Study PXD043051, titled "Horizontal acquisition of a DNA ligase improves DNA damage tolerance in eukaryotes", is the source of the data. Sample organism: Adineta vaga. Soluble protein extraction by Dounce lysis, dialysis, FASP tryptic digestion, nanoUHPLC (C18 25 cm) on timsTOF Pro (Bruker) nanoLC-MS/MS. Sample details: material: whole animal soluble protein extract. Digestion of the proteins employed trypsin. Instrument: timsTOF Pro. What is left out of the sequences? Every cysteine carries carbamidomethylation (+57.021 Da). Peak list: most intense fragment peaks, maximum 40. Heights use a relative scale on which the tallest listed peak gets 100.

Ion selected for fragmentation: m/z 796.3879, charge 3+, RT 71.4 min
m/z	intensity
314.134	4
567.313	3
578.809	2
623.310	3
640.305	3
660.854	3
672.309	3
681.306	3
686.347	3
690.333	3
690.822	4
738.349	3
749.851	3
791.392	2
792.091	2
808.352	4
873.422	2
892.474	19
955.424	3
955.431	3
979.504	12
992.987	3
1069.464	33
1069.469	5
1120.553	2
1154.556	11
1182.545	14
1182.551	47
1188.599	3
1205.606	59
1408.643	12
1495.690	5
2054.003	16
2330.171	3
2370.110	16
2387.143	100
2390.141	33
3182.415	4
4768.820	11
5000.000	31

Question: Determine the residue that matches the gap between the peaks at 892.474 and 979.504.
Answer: Spacing 87.030 -> serine (S), residue mass 87.032.

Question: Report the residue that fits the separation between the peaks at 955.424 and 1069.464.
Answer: Observed 114.040, residue mass 114.043, matched to asparagine (N).

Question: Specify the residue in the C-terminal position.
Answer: It is lysine (K).

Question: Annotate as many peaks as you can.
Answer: 567.313 y5, 892.474 y8 +PDL, 979.504 y9 +S, 1205.606 y11 +PE, 2054.003 y18, 1120.553 y19 2+ +W, 808.352 b6, 955.424 b7 +F, 1069.464 b8 +N, 1182.551 b9 +L, 640.305 b10 2+ +P, 1408.643 b11 +E, 1495.690 b12 +S, 1154.556 a9, 2387.143 prec, 314.134 int(PES)

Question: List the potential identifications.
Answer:
  FWAHEHFNLPESPDLVSFSK (prob. 99%)

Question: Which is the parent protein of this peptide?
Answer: 4-aminobutyrate--2-oxoglutarate transaminase (IZO911_LOCUS11403, A0A813YJ39, Adineta steineri), residues 443 to 462; the same sequence is also encoded elsewhere (other genes: 3).

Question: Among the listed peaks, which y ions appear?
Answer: y5, y8, y9, y11, y18 and y19.

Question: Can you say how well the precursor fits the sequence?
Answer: Since the calculated m/z is 796.3867, the error works out to +1.5 ppm.

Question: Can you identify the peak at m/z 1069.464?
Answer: You are looking at b8 at m/z 1069.464, which corresponds to the first 8 residues (FWAHEHFN), charge 1+.